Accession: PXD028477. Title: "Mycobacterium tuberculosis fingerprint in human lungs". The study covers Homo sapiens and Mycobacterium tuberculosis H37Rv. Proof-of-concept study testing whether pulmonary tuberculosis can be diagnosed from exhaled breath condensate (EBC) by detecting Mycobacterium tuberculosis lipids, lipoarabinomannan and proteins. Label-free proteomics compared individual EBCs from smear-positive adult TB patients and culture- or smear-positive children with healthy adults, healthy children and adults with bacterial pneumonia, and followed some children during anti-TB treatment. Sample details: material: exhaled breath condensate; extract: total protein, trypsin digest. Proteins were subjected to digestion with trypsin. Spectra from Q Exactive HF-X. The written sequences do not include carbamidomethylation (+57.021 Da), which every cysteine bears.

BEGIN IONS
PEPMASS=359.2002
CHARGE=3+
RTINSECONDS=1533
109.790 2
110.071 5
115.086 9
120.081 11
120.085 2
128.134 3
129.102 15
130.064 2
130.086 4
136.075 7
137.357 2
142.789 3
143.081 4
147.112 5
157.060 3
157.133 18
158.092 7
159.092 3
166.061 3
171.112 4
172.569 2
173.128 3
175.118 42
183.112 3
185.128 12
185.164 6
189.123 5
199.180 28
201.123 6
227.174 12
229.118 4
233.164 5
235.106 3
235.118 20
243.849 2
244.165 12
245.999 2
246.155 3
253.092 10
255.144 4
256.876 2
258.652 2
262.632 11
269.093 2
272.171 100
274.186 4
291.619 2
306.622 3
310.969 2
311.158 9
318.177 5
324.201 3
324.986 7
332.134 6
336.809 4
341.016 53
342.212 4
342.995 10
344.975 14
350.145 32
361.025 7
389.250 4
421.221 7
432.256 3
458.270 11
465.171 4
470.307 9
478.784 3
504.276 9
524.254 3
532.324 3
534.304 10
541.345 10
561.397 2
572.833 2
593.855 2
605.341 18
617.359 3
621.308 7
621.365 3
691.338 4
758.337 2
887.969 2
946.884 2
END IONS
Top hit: ILLDPHDPR - fairly high, 90%
Formula: C48H78N14O14
Error: -3.2 ppm
Backbone bonds with an ion: 5 of 8
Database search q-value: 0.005
Organism: Mycobacterium tuberculosis
Observed mass: 1074.579 Da
Annotated peaks: immonium H (110.071), y1-NH3 (158.092), y1 (175.118), a2 (199.180), b2 (227.174), y2-NH3 (255.144), y4++ (262.632), y2 (272.171), y5++ (311.158), internal-DPH (350.145), internal-DPHD (465.171), y4 (524.254), y5 (621.308)